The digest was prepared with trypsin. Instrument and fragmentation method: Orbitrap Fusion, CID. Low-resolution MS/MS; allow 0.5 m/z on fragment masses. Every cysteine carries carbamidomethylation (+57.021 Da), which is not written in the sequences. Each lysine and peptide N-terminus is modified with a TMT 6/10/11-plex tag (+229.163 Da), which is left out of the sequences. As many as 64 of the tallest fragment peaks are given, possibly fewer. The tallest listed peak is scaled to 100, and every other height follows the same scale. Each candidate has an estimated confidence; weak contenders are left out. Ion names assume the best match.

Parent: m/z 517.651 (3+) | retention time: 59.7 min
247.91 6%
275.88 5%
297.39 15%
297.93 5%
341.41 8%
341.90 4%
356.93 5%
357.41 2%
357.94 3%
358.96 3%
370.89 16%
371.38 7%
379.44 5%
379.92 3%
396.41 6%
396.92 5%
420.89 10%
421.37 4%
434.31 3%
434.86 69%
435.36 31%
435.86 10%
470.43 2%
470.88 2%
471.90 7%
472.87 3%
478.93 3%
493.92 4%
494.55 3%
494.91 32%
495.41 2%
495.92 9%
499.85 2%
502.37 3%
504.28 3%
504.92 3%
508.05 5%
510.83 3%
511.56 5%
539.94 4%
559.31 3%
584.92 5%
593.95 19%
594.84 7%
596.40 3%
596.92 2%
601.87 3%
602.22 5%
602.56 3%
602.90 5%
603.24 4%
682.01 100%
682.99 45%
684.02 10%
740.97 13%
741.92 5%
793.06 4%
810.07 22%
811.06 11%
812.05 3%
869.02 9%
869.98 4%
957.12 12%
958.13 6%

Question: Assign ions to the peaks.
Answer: 358.96 is y3 +IAR; 471.90 is y4 +L; 584.92 is y5 +L; 682.01 is y6 +P; 341.41 is y6++; 810.07 is y7 +Q; 957.12 is y8 +F; 478.93 is y8++; 494.91 is b3 +GAH; 593.95 is b4 +V; 297.39 is b4++; 740.97 is b5 +F; 370.89 is b5++; 869.02 is b6 +Q; 434.86 is b6++; 539.94 is b8++ +PL; 594.84 is b4 isotope; 682.99 is y6 isotope; 741.92 is b5 isotope; 811.06 is y7 isotope; 869.98 is b6 isotope; 958.13 is y8 isotope

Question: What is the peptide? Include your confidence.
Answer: GAHVFQPLLIAR - 0.95

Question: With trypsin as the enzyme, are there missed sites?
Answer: No missed sites.